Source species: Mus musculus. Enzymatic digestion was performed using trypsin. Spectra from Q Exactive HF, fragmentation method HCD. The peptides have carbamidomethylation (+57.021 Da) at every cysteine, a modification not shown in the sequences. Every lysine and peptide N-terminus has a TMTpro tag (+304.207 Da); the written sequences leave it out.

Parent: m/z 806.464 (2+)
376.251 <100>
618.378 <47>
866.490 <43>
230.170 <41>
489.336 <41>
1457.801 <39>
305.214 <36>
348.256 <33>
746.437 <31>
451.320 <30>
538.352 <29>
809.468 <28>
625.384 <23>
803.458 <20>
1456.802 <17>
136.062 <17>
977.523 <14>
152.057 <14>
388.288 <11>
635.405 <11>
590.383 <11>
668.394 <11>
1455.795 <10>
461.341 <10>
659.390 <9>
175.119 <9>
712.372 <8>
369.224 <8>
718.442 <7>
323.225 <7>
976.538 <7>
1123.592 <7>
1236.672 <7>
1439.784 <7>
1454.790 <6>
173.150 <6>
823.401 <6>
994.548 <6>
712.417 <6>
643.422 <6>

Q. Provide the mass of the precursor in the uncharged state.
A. Taking the proton mass 1.00728 off the m/z and then multiplying by 2 gives 1610.913 Da.

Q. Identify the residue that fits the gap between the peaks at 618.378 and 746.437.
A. The two peaks differ by 128.059; this matches glutamine (Q), residue mass 128.059.

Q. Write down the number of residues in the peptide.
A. 10 amino acid residues.

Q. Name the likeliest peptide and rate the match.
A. ALEQGPSSSK (99%)

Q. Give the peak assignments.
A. [(376.251, "b1"), (618.378, "b3"), (866.490, "y6"), (489.336, "b2"), (305.214, "intact tag"), (348.256, "a1"), (746.437, "b4"), (451.320, "y1"), (538.352, "y2"), (809.468, "y5"), (625.384, "y3"), (803.458, "b5"), (977.523, "y7-NH3"), (590.383, "a3"), (461.341, "a2"), (718.442, "a4"), (976.538, "y7-H2O"), (1123.592, "y8"), (1236.672, "y9"), (994.548, "y7"), (712.417, "y4")]